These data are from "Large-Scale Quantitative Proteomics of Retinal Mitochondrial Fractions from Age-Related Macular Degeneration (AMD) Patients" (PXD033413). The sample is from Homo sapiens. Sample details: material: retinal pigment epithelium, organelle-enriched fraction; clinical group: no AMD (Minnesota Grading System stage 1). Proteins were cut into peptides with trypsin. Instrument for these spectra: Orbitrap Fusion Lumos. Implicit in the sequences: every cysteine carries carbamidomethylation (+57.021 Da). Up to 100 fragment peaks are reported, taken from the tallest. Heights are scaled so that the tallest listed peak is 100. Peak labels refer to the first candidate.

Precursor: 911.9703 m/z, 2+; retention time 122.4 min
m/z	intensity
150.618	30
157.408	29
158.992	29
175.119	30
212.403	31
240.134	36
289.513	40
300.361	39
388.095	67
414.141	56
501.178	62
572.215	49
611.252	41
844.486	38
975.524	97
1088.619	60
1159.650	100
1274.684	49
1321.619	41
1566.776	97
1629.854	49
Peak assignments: y1+ +R = 175.119; y7+ = 844.486; y8+ +M = 975.524; y9+ +L = 1088.619; y10+ +A = 1159.650; y11+ +D = 1274.684; y13+ +YE = 1566.776; b2-NH3+ = 240.134
Shortlist: {"KQYEDALMQLESVLR": "near certain, 99%"}
Mods: none; Calculated mass: 1821.9295 Da; Precursor mass error: -1.9 ppm; Intensity explained: 47%; Source protein: Cytochrome P450 20A1 (CYP20A1, Q6UW02); Species: Homo sapiens